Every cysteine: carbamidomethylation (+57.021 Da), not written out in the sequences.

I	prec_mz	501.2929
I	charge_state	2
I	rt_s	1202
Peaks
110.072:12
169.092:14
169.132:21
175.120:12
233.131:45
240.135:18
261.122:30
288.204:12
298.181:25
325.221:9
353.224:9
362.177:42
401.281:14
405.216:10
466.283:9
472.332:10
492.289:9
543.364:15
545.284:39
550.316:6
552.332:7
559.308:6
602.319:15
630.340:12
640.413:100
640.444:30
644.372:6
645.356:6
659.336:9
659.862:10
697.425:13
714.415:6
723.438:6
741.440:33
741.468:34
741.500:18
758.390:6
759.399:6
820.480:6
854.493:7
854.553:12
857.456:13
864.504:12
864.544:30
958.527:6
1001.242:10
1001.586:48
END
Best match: M(ox)ITPAALLR (confidence 0.99)
PTMs: oxidation on M1 | Formula: C44H80N12O12S | Theoretical neutral mass: 1000.5739 Da | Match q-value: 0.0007 | Measured neutral mass: 1000.571 Da | Order not shown by the fragments: none
Peak labels: 175.12 y1, 233.13 a2, 240.14 PAA internal, 261.12 b2, 288.20 y2, 362.18 b3, 401.28 y3, 472.33 y4, 492.29 p-H2O 2+, 543.36 y5, 640.41 y6, 741.47 y7, 854.55 y8, 1001.59 p

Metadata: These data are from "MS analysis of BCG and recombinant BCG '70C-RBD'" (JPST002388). Recorded for this sample: organism: Mycobacterium bovis BCG; medium: Sauton medium; extract: SDS-PAGE gel band, in-gel trypsin digest. The enzyme used for digestion was trypsin. Acquisition was done on TripleTOF 5600.